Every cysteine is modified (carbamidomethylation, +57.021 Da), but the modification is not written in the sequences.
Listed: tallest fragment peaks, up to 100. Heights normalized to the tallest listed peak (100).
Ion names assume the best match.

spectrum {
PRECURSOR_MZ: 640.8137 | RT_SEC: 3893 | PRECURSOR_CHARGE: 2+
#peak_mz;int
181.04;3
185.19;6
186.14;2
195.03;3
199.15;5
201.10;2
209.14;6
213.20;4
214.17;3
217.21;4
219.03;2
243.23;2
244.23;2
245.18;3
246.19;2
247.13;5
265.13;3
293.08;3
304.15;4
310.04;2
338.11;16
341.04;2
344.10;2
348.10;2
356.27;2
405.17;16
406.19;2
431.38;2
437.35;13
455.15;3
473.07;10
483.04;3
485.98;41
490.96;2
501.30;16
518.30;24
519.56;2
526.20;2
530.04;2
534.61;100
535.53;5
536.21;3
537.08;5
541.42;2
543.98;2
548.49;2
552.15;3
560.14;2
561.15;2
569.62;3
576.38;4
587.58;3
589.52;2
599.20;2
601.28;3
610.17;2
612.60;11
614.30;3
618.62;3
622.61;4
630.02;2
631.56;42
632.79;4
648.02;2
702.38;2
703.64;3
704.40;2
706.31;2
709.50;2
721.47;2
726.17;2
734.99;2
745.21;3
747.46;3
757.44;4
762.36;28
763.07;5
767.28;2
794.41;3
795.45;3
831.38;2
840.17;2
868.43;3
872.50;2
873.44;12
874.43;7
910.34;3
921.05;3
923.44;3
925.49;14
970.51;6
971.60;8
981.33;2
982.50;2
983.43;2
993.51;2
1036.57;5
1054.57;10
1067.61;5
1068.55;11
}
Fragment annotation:
304.15 y2 +ER
405.17 y3 +T
518.30 y4 +L
762.36 y6 +ML
925.49 y7 +Y
1054.57 y8 +E
1036.57 y8-H2O
209.14 b2-H2O
338.11 b3-H2O
199.15 a2
501.30 y4-NH3 or b4-H2O
406.19 y3 13C
Leading candidate: EPEYMLLTER [0.99]
Mods: none | Elemental formula: C56H89N13O19S | Bonds covered: 6 of 9 | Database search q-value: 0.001

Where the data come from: The biological source of the sample is Mus musculus. Experimental condition: material: oncogene-expressing (E1A, HRas G12V) mouse embryonic fibroblasts; genotype: Rnf144b knockdown (shRNA); medium: DMEM with 10% FBS. The protease here was trypsin. The measurements used Orbitrap Eclipse as the mass spectrometer and HCD for fragmentation. The fragment scans are low resolution (about ±0.5 m/z).